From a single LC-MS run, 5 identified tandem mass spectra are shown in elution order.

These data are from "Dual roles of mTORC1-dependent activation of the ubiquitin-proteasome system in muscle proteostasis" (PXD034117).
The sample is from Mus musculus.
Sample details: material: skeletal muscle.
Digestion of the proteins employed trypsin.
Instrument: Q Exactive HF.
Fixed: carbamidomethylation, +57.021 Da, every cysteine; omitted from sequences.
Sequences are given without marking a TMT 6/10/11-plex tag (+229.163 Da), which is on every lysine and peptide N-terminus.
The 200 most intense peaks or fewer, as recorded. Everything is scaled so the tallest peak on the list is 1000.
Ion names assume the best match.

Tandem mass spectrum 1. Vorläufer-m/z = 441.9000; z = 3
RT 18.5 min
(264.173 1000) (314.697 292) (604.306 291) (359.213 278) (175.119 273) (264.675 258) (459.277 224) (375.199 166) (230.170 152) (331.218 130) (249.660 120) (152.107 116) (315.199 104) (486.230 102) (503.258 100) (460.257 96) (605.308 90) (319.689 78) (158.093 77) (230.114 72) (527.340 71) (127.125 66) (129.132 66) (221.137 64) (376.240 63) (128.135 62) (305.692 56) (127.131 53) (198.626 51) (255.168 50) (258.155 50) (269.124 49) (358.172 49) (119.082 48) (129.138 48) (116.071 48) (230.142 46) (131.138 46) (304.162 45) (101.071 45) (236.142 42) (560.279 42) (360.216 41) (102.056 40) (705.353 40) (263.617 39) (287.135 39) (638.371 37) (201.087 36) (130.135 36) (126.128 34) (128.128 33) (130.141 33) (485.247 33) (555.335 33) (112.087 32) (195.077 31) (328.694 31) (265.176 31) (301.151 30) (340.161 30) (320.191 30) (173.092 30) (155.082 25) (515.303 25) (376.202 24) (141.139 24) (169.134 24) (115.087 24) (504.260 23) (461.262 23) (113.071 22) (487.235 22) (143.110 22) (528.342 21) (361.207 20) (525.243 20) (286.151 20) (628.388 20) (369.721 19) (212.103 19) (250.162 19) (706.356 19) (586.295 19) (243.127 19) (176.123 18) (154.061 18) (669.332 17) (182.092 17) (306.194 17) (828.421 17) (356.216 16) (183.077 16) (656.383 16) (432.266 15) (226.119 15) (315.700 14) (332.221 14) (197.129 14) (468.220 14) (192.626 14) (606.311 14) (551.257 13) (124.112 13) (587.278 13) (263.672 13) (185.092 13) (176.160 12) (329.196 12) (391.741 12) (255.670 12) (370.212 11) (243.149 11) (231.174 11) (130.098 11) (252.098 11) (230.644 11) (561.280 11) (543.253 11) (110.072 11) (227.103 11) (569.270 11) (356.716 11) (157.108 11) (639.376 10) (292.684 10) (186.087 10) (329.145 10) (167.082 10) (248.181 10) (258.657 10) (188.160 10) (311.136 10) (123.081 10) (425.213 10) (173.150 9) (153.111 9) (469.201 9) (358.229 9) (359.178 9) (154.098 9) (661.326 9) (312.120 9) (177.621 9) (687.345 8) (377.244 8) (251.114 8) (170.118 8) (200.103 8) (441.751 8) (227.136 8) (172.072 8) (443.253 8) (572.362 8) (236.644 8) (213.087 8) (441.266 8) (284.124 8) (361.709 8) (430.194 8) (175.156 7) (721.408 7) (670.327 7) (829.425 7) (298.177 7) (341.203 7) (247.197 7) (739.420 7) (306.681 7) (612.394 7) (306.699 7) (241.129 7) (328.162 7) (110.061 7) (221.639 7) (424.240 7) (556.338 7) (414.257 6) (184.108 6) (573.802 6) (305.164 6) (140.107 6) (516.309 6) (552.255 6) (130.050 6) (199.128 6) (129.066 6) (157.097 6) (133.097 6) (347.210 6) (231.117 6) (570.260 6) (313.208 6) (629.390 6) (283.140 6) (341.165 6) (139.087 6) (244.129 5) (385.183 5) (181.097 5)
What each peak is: 175.119: y1, 304.162: y2, 375.199: y3, 503.258: y4, 604.306: y5, 705.353: y6, 359.213: b1, 157.108: y1-H2O, 158.093: y1-NH3, 286.151: y2-H2O, 287.135: y2-NH3, 358.172: y3-NH3, 485.247: y4-H2O, 486.230: y4-NH3, 243.127: y4-H2O++, 586.295: y5-H2O, 587.278: y5-NH3, 687.345: y6-H2O, 555.335: b3-CH4SO, 656.383: b4-CH4SO, 331.218: a1, 283.140: internal TQA-H2O, 301.151: internal TQA, 311.136: internal QAE-H2O, 329.145: internal QAE, 430.194: internal TQAE, 101.071: imm(Q), 102.056: imm(E), 112.087: imm(R-NH3), 230.170: cleaved tag, 126.128: tag reporter, 127.125: tag reporter, 127.131: tag reporter, 128.128: tag reporter, 128.135: tag reporter, 129.132: tag reporter, 129.138: tag reporter, 130.135: tag reporter, 130.141: tag reporter, 131.138: tag reporter, 176.123: y1 M+1, 231.174: cleaved tag M+1, 305.164: y2 M+1, 332.221: a1 M+1, 359.178: y3-NH3 M+1, 360.216: b1 M+1, 376.202: y3 M+1, 487.235: y4-NH3 M+1, 504.260: y4 M+1, 556.338: b3-CH4SO M+1, 605.308: y5 M+1, 606.311: y5 M+2, 706.356: y6 M+1
Possible sequences:
1) EM[+15.9949]LTTQAER (99%)
Elemental formula: C51[13C]4H95N14[15N]O20S; Explained intensity: 38%; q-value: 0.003

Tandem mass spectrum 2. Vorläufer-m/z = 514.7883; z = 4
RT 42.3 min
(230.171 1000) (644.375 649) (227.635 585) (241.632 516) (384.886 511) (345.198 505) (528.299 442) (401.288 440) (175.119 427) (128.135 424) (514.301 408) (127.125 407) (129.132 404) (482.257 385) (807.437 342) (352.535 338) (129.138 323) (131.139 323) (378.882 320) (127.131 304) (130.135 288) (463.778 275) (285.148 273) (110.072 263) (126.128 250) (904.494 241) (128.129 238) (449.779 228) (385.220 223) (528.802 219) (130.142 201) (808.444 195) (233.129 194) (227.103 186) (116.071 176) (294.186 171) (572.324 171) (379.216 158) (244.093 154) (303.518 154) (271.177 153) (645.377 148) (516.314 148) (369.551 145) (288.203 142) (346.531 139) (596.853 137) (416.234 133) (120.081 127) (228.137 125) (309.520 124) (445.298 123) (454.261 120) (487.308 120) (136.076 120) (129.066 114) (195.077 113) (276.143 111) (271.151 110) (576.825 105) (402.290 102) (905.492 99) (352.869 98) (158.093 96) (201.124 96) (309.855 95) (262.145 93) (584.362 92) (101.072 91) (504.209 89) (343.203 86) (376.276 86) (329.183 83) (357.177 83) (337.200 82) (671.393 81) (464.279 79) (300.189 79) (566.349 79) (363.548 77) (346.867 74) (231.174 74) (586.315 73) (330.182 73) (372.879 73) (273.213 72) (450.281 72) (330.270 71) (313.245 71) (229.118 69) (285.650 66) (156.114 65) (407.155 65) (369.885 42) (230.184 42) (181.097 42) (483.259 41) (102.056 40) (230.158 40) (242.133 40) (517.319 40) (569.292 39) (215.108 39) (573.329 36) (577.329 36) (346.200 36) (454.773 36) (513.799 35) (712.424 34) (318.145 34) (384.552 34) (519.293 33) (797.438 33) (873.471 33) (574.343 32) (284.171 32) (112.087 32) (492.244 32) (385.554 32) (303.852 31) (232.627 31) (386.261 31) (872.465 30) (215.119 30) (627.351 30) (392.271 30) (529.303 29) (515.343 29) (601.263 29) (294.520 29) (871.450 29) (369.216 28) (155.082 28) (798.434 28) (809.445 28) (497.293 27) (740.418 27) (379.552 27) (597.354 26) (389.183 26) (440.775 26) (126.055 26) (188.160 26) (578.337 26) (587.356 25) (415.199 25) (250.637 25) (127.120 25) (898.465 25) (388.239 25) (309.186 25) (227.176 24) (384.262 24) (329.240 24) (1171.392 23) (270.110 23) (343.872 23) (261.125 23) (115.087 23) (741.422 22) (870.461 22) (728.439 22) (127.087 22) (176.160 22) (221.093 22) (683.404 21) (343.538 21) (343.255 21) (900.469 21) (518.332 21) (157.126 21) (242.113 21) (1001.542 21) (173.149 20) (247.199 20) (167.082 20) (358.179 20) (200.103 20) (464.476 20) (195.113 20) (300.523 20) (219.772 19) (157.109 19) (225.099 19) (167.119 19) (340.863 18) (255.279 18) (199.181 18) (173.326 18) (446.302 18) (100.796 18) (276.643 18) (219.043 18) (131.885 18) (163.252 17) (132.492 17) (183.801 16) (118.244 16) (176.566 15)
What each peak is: 175.119: y1, 288.203: y2, 401.288: y3, 587.356: y5, 644.375: y6, 807.437: y7, 904.494: y8, 1001.542: y9, 345.198: b1, 482.257: b2, 241.632: b2++, 569.292: b3, 285.148: b3++, 463.778: b4++, 309.520: b4+++, 528.299: b5++, 352.535: b5+++, 576.825: b6++, 384.886: b6+++, 157.109: y1-H2O, 158.093: y1-NH3, 271.177: y2-NH3, 384.262: y3-NH3, 627.351: y6-NH3, 232.627: b2-H2O++, 276.143: b3-H2O++, 454.773: b4-H2O++, 519.293: b5-H2O++, 454.261: a2, 101.072: internal GA-CO, 129.066: internal GA, 167.119: internal PP-CO, 195.113: internal PP, 199.181: internal IL-CO, 201.124: internal DI-CO, 221.093: internal YG, 225.099: internal HS, 227.103: internal EP, 227.176: internal IL, 229.118: internal DI, 233.129: internal PY-CO, 244.093: internal GAD, 261.125: internal PY, 318.145: internal PYG, 357.177: internal GADI, 358.179: internal PPY, 389.183: internal PYGA, 407.155: internal YGAD, 415.199: internal PPYG, 445.298: internal SK, 487.308: internal KE, 504.209: internal PYGAD, 566.349: internal KEP-H2O, 574.343: internal SKE, 584.362: internal KEP, 601.263: internal PPYGAD, 671.393: internal SKEP, 102.056: imm(E), 110.072: imm(H), 112.087: imm(R-NH3), 136.076: imm(Y), 230.171: cleaved tag, 126.128: tag reporter, 127.120: tag reporter, 127.125: tag reporter, 127.131: tag reporter, 128.129: tag reporter, 128.135: tag reporter, 129.132: tag reporter, 129.138: tag reporter, 130.135: tag reporter, 130.142: tag reporter, 131.139: tag reporter, 231.174: cleaved tag M+1, 242.133: b2++ M+1, 276.643: b3-H2O++ M+1, 285.650: b3++ M+1, 309.855: b4+++ M+1, 346.200: b1 M+1, 352.869: b5+++ M+1, 385.220: b6+++ M+1, 385.554: b6+++ M+2, 402.290: y3 M+1, 446.302: internal SK M+1, 464.279: b4++ M+1, 483.259: b2 M+1, 528.802: b5++ M+1, 529.303: b5++ M+2, 577.329: b6++ M+1, 645.377: y6 M+1, 808.444: y7 M+1, 809.445: y7 M+2, 905.492: y8 M+1
Possible sequences:
1) DHSKEPPYGADILR (99%)
Elemental formula: C86[13C]8H148N22[15N]2O27; Explained intensity: 69%; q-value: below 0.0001

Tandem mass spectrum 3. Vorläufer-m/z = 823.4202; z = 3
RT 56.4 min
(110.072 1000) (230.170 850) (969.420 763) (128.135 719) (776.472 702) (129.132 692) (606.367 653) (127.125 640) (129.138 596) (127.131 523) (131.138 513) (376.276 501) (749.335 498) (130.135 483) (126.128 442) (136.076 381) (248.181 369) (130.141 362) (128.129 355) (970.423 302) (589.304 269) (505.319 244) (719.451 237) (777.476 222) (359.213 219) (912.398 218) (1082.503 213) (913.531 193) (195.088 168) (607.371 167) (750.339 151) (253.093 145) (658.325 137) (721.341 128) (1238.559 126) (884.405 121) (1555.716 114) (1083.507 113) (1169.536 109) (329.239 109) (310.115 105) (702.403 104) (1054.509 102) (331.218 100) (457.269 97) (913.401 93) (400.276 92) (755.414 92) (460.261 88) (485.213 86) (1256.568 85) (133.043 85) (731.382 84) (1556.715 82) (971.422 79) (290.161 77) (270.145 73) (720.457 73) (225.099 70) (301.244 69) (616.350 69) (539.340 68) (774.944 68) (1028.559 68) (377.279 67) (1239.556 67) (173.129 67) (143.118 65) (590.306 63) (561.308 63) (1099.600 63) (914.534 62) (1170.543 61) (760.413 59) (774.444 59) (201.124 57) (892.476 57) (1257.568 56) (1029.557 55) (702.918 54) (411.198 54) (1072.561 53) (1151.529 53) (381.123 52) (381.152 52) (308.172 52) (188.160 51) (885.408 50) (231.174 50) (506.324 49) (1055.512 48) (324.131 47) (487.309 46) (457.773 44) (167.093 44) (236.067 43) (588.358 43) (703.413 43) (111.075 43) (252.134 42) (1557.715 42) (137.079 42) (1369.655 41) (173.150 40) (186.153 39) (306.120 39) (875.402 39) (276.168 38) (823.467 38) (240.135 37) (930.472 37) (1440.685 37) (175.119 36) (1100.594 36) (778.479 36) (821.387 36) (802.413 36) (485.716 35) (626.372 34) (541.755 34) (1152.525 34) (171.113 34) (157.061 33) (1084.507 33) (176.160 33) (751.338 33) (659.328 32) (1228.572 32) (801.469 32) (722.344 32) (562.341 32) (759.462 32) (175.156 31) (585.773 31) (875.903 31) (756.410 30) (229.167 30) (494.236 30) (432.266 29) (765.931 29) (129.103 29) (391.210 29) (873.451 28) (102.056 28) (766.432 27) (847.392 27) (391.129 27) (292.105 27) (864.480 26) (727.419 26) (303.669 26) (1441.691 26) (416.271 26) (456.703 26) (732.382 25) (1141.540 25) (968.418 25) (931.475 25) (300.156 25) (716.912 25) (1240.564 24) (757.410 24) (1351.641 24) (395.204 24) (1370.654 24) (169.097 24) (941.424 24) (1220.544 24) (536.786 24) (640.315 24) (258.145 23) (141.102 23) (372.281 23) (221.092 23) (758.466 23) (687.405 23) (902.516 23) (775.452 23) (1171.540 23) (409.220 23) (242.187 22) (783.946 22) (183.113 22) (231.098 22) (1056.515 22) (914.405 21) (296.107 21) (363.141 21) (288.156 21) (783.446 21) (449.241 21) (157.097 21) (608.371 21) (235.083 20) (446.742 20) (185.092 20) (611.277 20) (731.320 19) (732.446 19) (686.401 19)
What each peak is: 376.276: y1, 505.319: y2, 606.367: y3, 719.451: y4, 776.472: y5, 913.531: y6, 457.269: y6++, 1028.559: y7, 1099.600: y8, 359.213: b1, 460.261: b2, 589.304: b3, 749.335: b4, 912.398: b5, 969.420: b6, 1082.503: b7, 1169.536: b8, 1256.568: b9, 1369.655: b10, 1440.685: b11, 1555.716: b12, 875.402: b14++, 487.309: y2-H2O, 588.358: y3-H2O, 758.466: y5-H2O, 731.320: b4-H2O, 1151.529: b8-H2O, 1238.559: b9-H2O, 1351.641: b10-H2O, 331.218: a1, 432.266: a2, 561.308: a3, 721.341: a4, 884.405: a5, 941.424: a6, 1054.509: a7, 1141.540: a8, 1228.572: a9, 143.118: internal GL-CO, 167.093: internal HG-CO, 171.113: internal GL, 173.129: internal LS-CO, 183.113: internal LS-H2O, 195.088: internal HG, 201.124: internal LS, 221.092: internal YG, 225.099: internal DH-CO, 231.098: internal TE, 240.135: internal GLS-H2O, 253.093: internal DH, 258.145: internal GLS, 270.145: internal LSS-H2O, 288.156: internal LSS, 300.156: internal LAD, 308.172: internal HGI, 310.115: internal DHG, 324.131: internal ADH, 381.123: internal CYG, 381.152: internal ADHG, 391.129: internal TEC, 409.220: internal HGIT, 102.056: imm(E), 110.072: imm(H), 133.043: imm(C(cam)), 136.076: imm(Y), 230.170: cleaved tag, 126.128: tag reporter, 127.125: tag reporter, 127.131: tag reporter, 128.129: tag reporter, 128.135: tag reporter, 129.132: tag reporter, 129.138: tag reporter, 130.135: tag reporter, 130.141: tag reporter, 131.138: tag reporter, 111.075: imm(H) M+1, 137.079: imm(Y) M+1, 231.174: cleaved tag M+1, 377.279: y1 M+1, 457.773: y6++ M+1, 506.324: y2 M+1, 590.306: b3 M+1, 607.371: y3 M+1, 608.371: y3 M+2, 720.457: y4 M+1, 722.344: a4 M+1, 750.339: b4 M+1, 751.338: b4 M+2, 777.476: y5 M+1, 778.479: y5 M+2, 875.903: b14++ M+1, 885.408: a5 M+1, 913.401: b5 M+1, 914.405: b5 M+2, 914.534: y6 M+1, 970.423: b6 M+1, 971.422: b6 M+2, 1029.557: y7 M+1, 1055.512: a7 M+1, 1056.515: a7 M+2, 1083.507: b7 M+1, 1084.507: b7 M+2, 1100.594: y8 M+1, 1152.525: b8-H2O M+1, 1170.543: b8 M+1, 1171.540: b8 M+2, 1239.556: b9-H2O M+1, 1240.564: b9-H2O M+2, 1257.568: b9 M+1, 1370.654: b10 M+1, 1441.691: b11 M+1, 1556.715: b12 M+1, 1557.715: b12 M+2
Possible sequences:
1) ETECYGLSSLADHGITEK (99%)
Elemental formula: C100[13C]8H172N24[15N]2O37S; Explained intensity: 83%; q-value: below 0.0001
Apparently also in the isolation window: VSAENAAGVGEPSPATVYYK (3+, m/z 823.44): 416.271: b2, 539.340: y2, 616.350: b4, 702.403: y3, 801.469: y4, 902.516: y5

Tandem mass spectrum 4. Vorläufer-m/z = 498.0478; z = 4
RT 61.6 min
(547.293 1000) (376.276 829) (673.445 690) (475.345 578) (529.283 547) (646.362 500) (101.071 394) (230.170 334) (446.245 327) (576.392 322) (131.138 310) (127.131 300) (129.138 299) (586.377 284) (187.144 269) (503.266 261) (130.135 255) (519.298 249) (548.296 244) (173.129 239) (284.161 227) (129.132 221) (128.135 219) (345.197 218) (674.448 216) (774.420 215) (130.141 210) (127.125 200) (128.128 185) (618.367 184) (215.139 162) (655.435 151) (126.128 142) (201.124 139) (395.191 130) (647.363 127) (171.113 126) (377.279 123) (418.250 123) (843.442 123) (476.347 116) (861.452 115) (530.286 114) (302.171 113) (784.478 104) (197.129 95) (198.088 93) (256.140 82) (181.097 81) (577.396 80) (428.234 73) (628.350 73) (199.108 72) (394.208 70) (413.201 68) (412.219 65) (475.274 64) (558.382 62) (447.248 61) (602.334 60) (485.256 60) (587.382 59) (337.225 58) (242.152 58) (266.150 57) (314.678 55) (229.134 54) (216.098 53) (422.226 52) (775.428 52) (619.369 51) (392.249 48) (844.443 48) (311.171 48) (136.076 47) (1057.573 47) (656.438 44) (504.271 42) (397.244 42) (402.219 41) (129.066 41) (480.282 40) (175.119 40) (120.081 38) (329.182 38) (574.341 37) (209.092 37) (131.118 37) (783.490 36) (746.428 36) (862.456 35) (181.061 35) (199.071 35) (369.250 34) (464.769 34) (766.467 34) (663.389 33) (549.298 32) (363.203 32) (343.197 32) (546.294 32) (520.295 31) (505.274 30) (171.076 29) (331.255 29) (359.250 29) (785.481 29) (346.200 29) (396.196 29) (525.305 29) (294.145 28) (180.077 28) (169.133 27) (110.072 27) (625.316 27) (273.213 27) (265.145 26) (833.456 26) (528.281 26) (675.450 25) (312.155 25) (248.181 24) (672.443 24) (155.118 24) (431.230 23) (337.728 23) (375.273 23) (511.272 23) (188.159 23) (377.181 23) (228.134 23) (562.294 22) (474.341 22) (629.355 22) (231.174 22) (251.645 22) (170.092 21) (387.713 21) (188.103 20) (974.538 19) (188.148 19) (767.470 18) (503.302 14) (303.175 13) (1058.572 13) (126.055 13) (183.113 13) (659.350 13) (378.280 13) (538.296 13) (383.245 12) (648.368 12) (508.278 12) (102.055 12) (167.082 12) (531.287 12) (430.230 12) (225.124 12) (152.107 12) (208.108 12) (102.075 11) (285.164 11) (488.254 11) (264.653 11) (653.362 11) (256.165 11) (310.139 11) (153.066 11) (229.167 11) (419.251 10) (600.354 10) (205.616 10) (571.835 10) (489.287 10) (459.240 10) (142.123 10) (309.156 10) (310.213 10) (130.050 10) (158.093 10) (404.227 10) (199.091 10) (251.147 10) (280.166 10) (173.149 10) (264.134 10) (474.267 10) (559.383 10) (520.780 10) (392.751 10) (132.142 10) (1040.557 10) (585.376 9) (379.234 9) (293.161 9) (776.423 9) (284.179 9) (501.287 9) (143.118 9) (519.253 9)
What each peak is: 376.276: y1, 475.345: y2, 576.392: y3, 673.445: y4, 337.225: y4++, 345.197: b1, 446.245: b2, 547.293: b3, 646.362: b4, 774.420: b5, 861.452: b6, 974.538: b7, 359.250: y1-NH3, 558.382: y3-H2O, 655.435: y4-H2O, 783.490: y5-H2O, 784.478: y5-NH3, 392.249: y5-H2O++, 428.234: b2-H2O, 529.283: b3-H2O, 628.350: b4-H2O, 843.442: b6-H2O, 1057.573: b8-H2O, 418.250: a2, 519.298: a3, 618.367: a4, 746.428: a5, 833.456: a6, 171.113: internal PT-CO, 173.129: internal TV-CO, 181.097: internal PT-H2O, 183.113: internal TV-H2O, 187.144: internal LT-CO, 188.103: internal QS-CO, 197.129: internal LT-H2O, 198.088: internal QS-H2O, 199.108: internal PT, 201.124: internal TV, 215.139: internal LT, 216.098: internal QS, 228.134: internal VQ, 242.152: internal LQ, 284.161: internal TTV-H2O, 302.171: internal TTV, 311.171: internal TVQ-H2O, 329.182: internal TVQ, 343.197: internal TLQ, 430.230: internal TTVQ, 101.071: imm(Q), 230.170: cleaved tag, 126.128: tag reporter, 127.125: tag reporter, 127.131: tag reporter, 128.128: tag reporter, 128.135: tag reporter, 129.132: tag reporter, 129.138: tag reporter, 130.135: tag reporter, 130.141: tag reporter, 131.138: tag reporter, 102.075: imm(Q) M+1, 132.142: tag reporter M+1, 188.148: internal LT-CO M+1, 199.091: internal QS-H2O M+1, 231.174: cleaved tag M+1, 285.164: internal TTV-H2O M+1, 303.175: internal TTV M+1, 337.728: y4++ M+1, 346.200: b1 M+1, 377.279: y1 M+1, 378.280: y1 M+2, 392.751: y5-H2O++ M+1, 419.251: a2 M+1, 447.248: b2 M+1, 476.347: y2 M+1, 530.286: b3-H2O M+1, 531.287: b3-H2O M+2, 548.296: b3 M+1, 549.298: b3 M+2, 559.383: y3-H2O M+1, 577.396: y3 M+1, 619.369: a4 M+1, 629.355: b4-H2O M+1, 647.363: b4 M+1, 648.368: b4 M+2, 656.438: y4-H2O M+1, 674.448: y4 M+1, 675.450: y4 M+2, 775.428: b5 M+1, 785.481: y5-NH3 M+1, 844.443: b6-H2O M+1, 862.456: b6 M+1, 1058.572: b8-H2O M+1
Possible sequences:
1) DTTVQSLTLQPTVK (99%)
Elemental formula: C82[13C]8H155N19[15N]2O28; Explained intensity: 80%; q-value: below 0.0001

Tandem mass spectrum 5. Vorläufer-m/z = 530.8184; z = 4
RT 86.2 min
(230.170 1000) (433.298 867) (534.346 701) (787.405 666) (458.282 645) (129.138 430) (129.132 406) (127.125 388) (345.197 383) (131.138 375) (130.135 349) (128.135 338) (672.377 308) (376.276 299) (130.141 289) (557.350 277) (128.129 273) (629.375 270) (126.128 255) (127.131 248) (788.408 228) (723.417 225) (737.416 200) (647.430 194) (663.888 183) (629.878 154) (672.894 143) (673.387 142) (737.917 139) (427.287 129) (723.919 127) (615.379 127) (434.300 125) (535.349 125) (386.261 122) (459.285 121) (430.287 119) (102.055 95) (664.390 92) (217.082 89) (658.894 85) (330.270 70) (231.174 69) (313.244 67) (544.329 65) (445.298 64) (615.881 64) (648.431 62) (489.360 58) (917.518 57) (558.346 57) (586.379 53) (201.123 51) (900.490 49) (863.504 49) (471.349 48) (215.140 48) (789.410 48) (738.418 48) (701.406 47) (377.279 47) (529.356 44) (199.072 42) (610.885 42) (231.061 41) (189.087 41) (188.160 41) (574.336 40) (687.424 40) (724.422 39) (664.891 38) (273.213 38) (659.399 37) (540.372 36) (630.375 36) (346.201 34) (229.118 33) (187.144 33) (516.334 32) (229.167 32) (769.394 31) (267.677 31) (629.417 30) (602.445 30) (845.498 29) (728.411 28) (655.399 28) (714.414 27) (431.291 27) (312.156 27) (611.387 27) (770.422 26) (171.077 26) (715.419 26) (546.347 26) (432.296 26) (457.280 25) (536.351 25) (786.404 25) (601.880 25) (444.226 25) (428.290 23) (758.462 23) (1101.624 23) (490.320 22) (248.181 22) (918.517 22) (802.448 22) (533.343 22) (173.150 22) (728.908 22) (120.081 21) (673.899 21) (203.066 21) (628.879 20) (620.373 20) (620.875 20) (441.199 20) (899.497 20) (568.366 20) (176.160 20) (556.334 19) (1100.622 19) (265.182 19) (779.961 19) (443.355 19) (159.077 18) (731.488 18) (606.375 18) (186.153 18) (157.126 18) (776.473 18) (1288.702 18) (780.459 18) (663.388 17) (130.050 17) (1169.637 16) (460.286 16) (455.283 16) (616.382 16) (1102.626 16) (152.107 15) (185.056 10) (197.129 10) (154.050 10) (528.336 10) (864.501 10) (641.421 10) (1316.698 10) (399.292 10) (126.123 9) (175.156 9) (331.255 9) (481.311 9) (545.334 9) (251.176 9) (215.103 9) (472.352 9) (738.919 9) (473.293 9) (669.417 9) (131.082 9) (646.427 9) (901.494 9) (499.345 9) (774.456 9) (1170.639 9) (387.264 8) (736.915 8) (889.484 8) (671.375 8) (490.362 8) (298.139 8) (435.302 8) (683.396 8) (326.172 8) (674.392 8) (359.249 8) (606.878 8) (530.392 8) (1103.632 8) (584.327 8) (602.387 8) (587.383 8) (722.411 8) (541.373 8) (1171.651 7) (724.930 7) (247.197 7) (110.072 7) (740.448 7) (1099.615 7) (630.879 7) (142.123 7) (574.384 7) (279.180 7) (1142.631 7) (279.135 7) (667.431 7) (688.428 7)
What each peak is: 376.276: y1, 433.298: y2, 534.346: y3, 267.677: y3++, 647.430: y4, 776.473: y5, 863.504: y6, 610.885: y7++, 667.431: y8++, 345.197: b1, 458.282: b2, 557.350: b3, 672.377: b4, 787.405: b5, 900.490: b6, 629.375: b7++, 672.894: b8++, 737.416: b9++, 359.249: y1-NH3, 516.334: y3-H2O, 629.417: y4-H2O, 758.462: y5-H2O, 845.498: y6-H2O, 601.880: y7-H2O++, 769.394: b5-H2O, 620.373: b7-H2O++, 663.888: b8-H2O++, 728.411: b9-H2O++, 430.287: a2, 131.082: internal TG-CO, 159.077: internal TG, 187.144: internal LT-CO, 189.087: internal SE-CO, 197.129: internal LT-H2O, 199.072: internal SE-H2O, 201.123: internal DL-CO, 203.066: internal DD-CO, 215.103: internal VD, 215.140: internal LT, 217.082: internal SE, 229.118: internal DL, 231.061: internal DD, 427.287: internal KS-H2O, 443.355: internal LK-CO, 445.298: internal KS, 471.349: internal LK, 586.379: internal DLK, 687.424: internal LKSE, 701.406: internal DDLK, 102.055: imm(E), 230.170: cleaved tag, 126.123: tag reporter, 126.128: tag reporter, 127.125: tag reporter, 127.131: tag reporter, 128.129: tag reporter, 128.135: tag reporter, 129.132: tag reporter, 129.138: tag reporter, 130.135: tag reporter, 130.141: tag reporter, 131.138: tag reporter, 231.174: cleaved tag M+1, 346.201: b1 M+1, 377.279: y1 M+1, 428.290: internal KS-H2O M+1, 431.291: a2 M+1, 434.300: y2 M+1, 435.302: y2 M+2, 459.285: b2 M+1, 460.286: b2 M+2, 472.352: internal LK M+1, 535.349: y3 M+1, 536.351: y3 M+2, 587.383: internal DLK M+1, 602.387: y7-H2O++ M+1, 611.387: y7++ M+1, 620.875: b7-H2O++ M+1, 629.878: b7++ M+1, 630.375: b7++ M+2, 630.879: b7++ M+3, 648.431: y4 M+1, 664.390: b8-H2O++ M+1, 664.891: b8-H2O++ M+2, 688.428: internal LKSE M+1, 728.908: b9-H2O++ M+1, 737.917: b9++ M+1, 738.418: b9++ M+2, 738.919: b9++ M+3, 788.408: b5 M+1, 789.410: b5 M+2, 864.501: y6 M+1, 901.494: b6 M+1
Possible sequences:
1) DLVDDLKSELTGK (99%)
Elemental formula: C85[13C]12H165N18[15N]3O30; Explained intensity: 82%; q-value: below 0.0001